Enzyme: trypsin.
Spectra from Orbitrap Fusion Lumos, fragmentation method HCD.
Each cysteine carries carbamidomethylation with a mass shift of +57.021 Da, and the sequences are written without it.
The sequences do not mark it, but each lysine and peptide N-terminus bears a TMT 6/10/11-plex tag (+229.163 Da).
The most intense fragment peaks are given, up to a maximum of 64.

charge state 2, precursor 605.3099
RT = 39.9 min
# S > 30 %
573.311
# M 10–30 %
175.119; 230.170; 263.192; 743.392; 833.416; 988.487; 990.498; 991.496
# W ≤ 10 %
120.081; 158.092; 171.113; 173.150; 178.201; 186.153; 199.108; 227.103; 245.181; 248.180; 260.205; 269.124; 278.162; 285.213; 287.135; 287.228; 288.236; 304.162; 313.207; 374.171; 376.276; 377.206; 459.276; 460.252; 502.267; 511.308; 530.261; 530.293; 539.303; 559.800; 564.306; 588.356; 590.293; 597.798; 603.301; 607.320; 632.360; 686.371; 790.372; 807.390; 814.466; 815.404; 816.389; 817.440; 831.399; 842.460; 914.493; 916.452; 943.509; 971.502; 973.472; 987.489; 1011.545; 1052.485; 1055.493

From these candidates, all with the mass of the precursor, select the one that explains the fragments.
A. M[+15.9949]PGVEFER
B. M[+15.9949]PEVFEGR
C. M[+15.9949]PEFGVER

Answer C: M[+15.9949]PEFGVER. Matched b and y fragment ions: 4 for A, 6 for B and 8 for C.

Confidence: 99%
Peak assignments: 175.12 y_1 +R, 304.16 y_2 +E, 460.25 y_4 +GV, 607.32 y_5 +F, 833.42 y_7 +PE, 377.21 b_1 +M[+15.9949], 603.30 b_3 +PE, 807.39 b_5 +FG, 158.09 y_1-NH3, 287.14 y_2-NH3, 590.29 y_5-NH3, 815.40 y_7-H2O, 816.39 y_7-NH3, 539.30 b_3-CH4SO, 686.37 b_4-CH4SO, 743.39 b_5-CH4SO, 842.46 b_6-CH4SO, 971.50 b_7-CH4SO, 573.31 parent-CH4SO++, 120.08 immonium F, 230.17 tag ion